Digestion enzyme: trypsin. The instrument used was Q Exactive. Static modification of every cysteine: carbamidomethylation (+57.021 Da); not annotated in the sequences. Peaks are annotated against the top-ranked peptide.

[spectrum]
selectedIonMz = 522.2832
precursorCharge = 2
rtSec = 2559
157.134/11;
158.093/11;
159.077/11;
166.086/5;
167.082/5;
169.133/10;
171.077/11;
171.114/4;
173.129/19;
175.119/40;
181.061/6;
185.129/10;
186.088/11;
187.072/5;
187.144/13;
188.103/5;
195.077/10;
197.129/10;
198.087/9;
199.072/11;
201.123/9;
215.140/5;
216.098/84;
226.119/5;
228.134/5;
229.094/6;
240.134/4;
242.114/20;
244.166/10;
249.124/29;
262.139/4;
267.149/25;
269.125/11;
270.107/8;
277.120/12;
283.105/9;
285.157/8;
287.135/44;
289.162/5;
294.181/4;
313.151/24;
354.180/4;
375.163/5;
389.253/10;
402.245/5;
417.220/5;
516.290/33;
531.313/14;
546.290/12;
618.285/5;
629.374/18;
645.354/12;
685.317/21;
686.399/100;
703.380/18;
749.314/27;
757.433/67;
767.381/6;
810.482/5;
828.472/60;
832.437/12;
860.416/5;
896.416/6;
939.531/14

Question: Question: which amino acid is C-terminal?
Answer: R (arginine).

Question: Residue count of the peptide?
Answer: Length: 10 residues.

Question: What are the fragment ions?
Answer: 175.119 = y1+, 289.162 = y2+, 402.245 = y3+, 516.290 = y4+, 629.374 = y5+, 686.399 = y6+, 757.433 = y7+, 828.472 = y8+, 216.098 = b2+, 287.135 = b3+, 158.093 = y1-NH3+, 198.087 = b2-H2O+, 199.072 = b2-NH3+, 269.125 = b3-H2O+, 270.107 = b3-NH3+, 188.103 = a2+, 171.114 = internal-GI, 186.088 = internal-NA, 228.134 = internal-IN, 285.157 = internal-GIN

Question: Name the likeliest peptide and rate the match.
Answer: TNAAGINLNR, probability 0.99